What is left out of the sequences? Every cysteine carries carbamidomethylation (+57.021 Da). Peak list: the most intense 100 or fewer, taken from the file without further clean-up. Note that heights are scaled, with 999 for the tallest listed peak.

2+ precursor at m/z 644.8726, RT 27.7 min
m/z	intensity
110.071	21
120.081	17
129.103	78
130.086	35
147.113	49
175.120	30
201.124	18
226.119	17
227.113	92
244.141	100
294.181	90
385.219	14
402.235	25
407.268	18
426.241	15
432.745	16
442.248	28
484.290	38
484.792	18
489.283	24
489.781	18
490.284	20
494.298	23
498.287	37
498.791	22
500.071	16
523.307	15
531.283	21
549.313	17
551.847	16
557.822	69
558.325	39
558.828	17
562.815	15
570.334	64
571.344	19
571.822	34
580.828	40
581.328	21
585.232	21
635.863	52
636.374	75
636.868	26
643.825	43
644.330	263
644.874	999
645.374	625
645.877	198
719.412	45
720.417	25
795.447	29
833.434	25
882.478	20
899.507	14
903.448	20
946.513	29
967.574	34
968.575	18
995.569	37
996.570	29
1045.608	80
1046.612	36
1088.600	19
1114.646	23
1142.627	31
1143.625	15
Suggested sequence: SRPTKPQSLFK
Assignment confidence: confident, 99%
Mods: none
Chemical formula: C58H97N17O16
Calculated mass: 1287.7299 Da
Error: +0.6 ppm
Matched intensity: 76%
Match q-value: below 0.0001
Taxon: Bacillus atrophaeus
Measured neutral mass: 1287.731 Da
Stretches of unproven order: S1-R2, P3-T4, P6-Q7
Fragment annotation: Imm-F at 120.08, y_1-H2O at 129.10, y_1-NH3 at 130.09, y_1 at 147.11, internal SL at 201.12, internal PQ at 226.12, b_2-NH3 at 227.11, b_2 at 244.14, y_2 at 294.18, y_3 at 407.27, b_8-H2O++ at 432.75, b_4 at 442.25, b_9-H2O++ at 489.28, b_9-H2O++ 13C at 489.78, b_9-H2O++ 13C2 at 490.28, y_4 at 494.30, b_9++ at 498.29, b_9++ 13C at 498.79, y_9++ at 523.31, b_10-H2O++ at 562.82, b_5 at 570.33, b_10++ at 571.82, precursor-H2O++ at 635.86, precursor++ at 644.87, precursor++ 13C at 645.37, precursor++ 13C2 at 645.88, y_6 at 719.41, y_6 13C at 720.42, b_7 at 795.45, b_8 at 882.48, a_9 at 967.57, a_9 13C at 968.58, b_9 at 995.57, b_9 13C at 996.57, y_9 at 1045.61, y_9 13C at 1046.61, a_10 at 1114.65, b_10 at 1142.63, b_10 13C at 1143.63

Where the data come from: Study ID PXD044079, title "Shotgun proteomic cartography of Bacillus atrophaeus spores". Sample: Bacillus atrophaeus ATCC 9372. Recorded for this sample: strain: ATCC 9372; material: spores; extract: SDS-PAGE single band, trypsin digest. The digesting enzyme was trypsin. Instrument for these spectra: Q Exactive HF.